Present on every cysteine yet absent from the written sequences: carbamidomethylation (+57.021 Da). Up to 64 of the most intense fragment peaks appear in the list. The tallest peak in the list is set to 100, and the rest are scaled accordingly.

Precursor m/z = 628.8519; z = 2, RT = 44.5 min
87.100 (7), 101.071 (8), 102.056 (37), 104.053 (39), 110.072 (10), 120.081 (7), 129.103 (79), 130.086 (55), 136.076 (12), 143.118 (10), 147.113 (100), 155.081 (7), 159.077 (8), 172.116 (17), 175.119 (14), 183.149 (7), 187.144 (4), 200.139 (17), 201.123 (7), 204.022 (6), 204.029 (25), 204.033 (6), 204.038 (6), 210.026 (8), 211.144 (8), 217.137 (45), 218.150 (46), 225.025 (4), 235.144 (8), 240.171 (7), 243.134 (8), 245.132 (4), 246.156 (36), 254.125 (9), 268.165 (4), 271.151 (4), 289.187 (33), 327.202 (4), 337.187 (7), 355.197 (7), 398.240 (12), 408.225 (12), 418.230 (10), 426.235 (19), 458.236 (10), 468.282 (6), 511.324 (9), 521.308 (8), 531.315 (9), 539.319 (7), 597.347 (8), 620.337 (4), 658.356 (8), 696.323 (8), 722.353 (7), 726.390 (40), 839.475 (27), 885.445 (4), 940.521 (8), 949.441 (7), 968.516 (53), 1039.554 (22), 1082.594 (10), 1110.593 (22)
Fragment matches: 102.06 = Imm-E, 129.10 = y_1-H2O+, 130.09 = y_1-NH3+, 147.11 = y_1+, 200.14 = y_2-H2O+, 201.12 = y_2-NH3+, 218.15 = y_2+, 243.13 = int EL, 254.13 = b_2-NH3+, 271.15 = b_2+, 289.19 = y_3+, 327.20 = int LNV, 418.23 = y_4+, 531.32 = y_5+, 597.35 = b_5+, 620.34 = precursor-NH3++, 726.39 = b_6+, 839.48 = b_7+, 940.52 = a_8+, 968.52 = b_8+, 1039.55 = b_9+, 1082.59 = a_10+, 1110.59 = b_10+
Candidate: NRLNVELEAAK, probability 0.99
PTMs: none
Explained intensity: 58%
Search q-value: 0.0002
Measured neutral mass: 1255.689 Da

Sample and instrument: The digesting enzyme was trypsin. The mass spectrometer was Q Exactive.